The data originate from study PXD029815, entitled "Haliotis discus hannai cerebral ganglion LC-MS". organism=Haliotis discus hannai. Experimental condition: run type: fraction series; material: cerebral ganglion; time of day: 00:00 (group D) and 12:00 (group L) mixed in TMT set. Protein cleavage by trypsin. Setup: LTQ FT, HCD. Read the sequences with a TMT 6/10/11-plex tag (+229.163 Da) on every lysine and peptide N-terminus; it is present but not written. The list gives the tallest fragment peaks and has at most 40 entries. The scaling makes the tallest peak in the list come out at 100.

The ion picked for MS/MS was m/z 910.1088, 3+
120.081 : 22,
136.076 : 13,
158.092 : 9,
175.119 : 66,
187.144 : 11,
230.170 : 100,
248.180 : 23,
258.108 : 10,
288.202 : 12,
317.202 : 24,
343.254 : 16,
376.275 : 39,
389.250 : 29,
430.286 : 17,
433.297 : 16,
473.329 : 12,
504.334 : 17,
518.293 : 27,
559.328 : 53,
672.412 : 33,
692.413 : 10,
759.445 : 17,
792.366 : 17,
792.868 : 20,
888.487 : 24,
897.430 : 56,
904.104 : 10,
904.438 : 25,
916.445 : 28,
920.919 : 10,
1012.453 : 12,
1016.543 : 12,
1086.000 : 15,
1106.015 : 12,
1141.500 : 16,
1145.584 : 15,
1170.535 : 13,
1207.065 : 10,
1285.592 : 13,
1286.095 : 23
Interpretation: MVMANGDESFNTFFSETSAGK
Estimated confidence: 0.60
Precursor neutral mass: 2727.305 Da
What each peak is:
120.081 : 22 = Imm-F,
136.076 : 13 = ?,
158.092 : 9 = ?,
175.119 : 66 = ?,
187.144 : 11 = ?,
230.170 : 100 = intact tag,
248.180 : 23 = ?,
258.108 : 10 = ?,
288.202 : 12 = ?,
317.202 : 24 = ?,
343.254 : 16 = ?,
376.275 : 39 = y1,
389.250 : 29 = ?,
430.286 : 17 = ?,
433.297 : 16 = y2,
473.329 : 12 = ?,
504.334 : 17 = y3,
518.293 : 27 = ?,
559.328 : 53 = ?,
672.412 : 33 = ?,
692.413 : 10 = y5,
759.445 : 17 = ?,
792.366 : 17 = ?,
792.868 : 20 = ?,
888.487 : 24 = ?,
897.430 : 56 = ?,
904.104 : 10 = precursor-H2O³⁺,
904.438 : 25 = precursor-NH3³⁺,
916.445 : 28 = ?,
920.919 : 10 = ?,
1012.453 : 12 = ?,
1016.543 : 12 = ?,
1086.000 : 15 = ?,
1106.015 : 12 = ?,
1141.500 : 16 = ?,
1145.584 : 15 = ?,
1170.535 : 13 = ?,
1207.065 : 10 = ?,
1285.592 : 13 = ?,
1286.095 : 23 = ?